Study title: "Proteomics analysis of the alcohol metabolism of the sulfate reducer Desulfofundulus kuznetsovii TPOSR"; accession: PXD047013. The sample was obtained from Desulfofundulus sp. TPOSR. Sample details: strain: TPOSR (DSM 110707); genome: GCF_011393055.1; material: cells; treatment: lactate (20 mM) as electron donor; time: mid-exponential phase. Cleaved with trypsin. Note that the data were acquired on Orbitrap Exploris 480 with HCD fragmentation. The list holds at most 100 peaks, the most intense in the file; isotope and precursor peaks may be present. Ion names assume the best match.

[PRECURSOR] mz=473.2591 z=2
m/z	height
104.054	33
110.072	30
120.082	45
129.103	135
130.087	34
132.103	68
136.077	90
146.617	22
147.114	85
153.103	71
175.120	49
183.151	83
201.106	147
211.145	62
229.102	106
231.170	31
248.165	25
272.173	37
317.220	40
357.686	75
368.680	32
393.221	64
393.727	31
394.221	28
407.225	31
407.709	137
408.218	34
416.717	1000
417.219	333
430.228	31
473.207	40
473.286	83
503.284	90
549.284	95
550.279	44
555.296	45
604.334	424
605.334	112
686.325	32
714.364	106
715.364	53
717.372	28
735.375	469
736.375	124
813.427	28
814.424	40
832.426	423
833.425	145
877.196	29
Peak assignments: {"147.114": "y1 +K", "317.220": "y3 +GL", "503.284": "y5 +GE", "604.334": "y6 +T", "735.375": "y7 +M", "832.426": "y8 +P", "416.717": "y8 2+", "211.145": "b2 +IP", "686.325": "b7", "129.103": "y1-H2O", "130.087": "y1-NH3", "814.424": "y8-H2O", "407.709": "y8-H2O 2+", "183.151": "a2", "201.106": "internal-PM-CO", "229.102": "internal-PM", "104.054": "imm. M", "417.219": "y8 2+ 13C", "605.334": "y6 13C", "736.375": "y7 13C", "833.425": "y8 13C"}
Best hit: IPMTGEGLK
Confidence: 0.99
Alternative assignments: n/a
Modifications: none
Calculated mass: 944.5001 Da
Precursor error: +3.7 ppm
Explained intensity: 75%
Backbone bonds with an ion: 7 of 8
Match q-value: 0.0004
Observed mass: 944.504 Da
Stretches of unproven order: G5-E6